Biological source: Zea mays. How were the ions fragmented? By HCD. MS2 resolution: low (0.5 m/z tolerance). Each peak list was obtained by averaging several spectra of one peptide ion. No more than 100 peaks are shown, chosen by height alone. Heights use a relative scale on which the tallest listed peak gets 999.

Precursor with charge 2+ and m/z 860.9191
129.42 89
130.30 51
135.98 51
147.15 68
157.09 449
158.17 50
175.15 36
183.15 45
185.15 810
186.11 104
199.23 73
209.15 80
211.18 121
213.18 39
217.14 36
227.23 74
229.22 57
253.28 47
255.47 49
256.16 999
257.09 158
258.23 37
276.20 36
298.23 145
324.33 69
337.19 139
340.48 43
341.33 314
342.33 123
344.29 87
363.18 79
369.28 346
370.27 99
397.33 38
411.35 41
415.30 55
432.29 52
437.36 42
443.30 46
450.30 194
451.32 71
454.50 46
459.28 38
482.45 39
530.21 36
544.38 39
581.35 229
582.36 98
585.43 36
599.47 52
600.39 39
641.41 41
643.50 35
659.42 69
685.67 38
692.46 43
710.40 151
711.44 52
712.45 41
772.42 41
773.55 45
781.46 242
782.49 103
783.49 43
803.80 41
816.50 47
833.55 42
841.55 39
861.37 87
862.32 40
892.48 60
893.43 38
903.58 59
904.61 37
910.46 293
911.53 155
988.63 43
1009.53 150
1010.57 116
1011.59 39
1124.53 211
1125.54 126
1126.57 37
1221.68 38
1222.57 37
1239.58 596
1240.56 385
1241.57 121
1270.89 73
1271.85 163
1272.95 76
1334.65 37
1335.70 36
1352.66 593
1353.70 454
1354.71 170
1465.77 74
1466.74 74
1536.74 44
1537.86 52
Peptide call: LAAILDDVEAEMSSEK (very strong)
Modifications: none | Calculated monoisotopic mass: 1719.8237 Da | Explained intensity: 70% | Stretches of unproven order: L1-A2
Fragment ions: y1 (147.15), a2 (157.09), b2 (185.15), b3 (256.16), y2 (276.20), a4 (341.33), y3 (363.18), b4 (369.28), b4 13C (370.27), y4-H2O (432.29), y4 (450.30), y4 13C (451.32), a5 (454.50), b5 (482.45), y5 (581.35), y5 13C (582.36), y6-H2O (692.46), y6 (710.40), y6 13C (711.44), b7 (712.45), y7 (781.46), y7 13C (782.49), y8-H2O (892.48), y8 (910.46), y8 13C (911.53), y9 (1009.53), y9 13C (1010.57), b10 (1011.59), y10 (1124.53), y10 13C (1125.54), y11 (1239.58), y11 13C (1240.56), b12 (1271.85), b12 13C (1272.95), y12-H2O (1334.65), y12 (1352.66), y12 13C (1353.70), y13 (1465.77), y13 13C (1466.74), y14 (1536.74), y14 13C (1537.86)